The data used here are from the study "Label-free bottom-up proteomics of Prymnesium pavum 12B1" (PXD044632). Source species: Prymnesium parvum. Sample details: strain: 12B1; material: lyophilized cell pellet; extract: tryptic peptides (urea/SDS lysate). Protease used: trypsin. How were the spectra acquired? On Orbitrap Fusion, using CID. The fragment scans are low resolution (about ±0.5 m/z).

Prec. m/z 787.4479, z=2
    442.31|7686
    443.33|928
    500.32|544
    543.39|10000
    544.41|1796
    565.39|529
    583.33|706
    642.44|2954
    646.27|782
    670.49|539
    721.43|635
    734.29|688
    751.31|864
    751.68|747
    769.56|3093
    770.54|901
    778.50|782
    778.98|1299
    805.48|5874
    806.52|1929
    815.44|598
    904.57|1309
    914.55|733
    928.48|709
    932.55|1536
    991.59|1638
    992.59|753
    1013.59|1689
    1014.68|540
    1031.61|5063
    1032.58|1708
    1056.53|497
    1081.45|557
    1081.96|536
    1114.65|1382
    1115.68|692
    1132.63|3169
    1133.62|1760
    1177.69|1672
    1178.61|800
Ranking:
  GLLLGESVYVTPGIR, probability 99%
Mods: none | Molecular formula: C72H120N18O21 | Calculated monoisotopic mass: 1572.8875 Da | Precursor error: -4.0 ppm | Cleavages seen: 7 of 14 | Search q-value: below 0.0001 | Protein: Phosphofructokinase domain-containing protein (AB1Y20_004730, A0AB34IYD4) | Location: 65-79
Explained peaks:
- y4, 442.31
- y5, 543.39
- y6, 642.44
- y7, 805.48
- y8, 904.57
- y9, 991.59
- y11, 1177.69
- b6, 583.33
- b7, 670.49
- b8, 769.56
- b9, 932.55
- b10, 1031.61
- b11, 1132.63
- b6-H2O, 565.39
- b9-H2O, 914.55
- b10-H2O, 1013.59
- b11-H2O, 1114.65
- precursor-H2O^2, 778.50
- y4 isotope, 443.33
- y5 isotope, 544.41
- b8 isotope, 770.54
- y7 isotope, 806.52
- y9 isotope, 992.59
- b10-H2O isotope, 1014.68
- b10 isotope, 1032.58
- b11-H2O isotope, 1115.68
- b11 isotope, 1133.62
- y11 isotope, 1178.61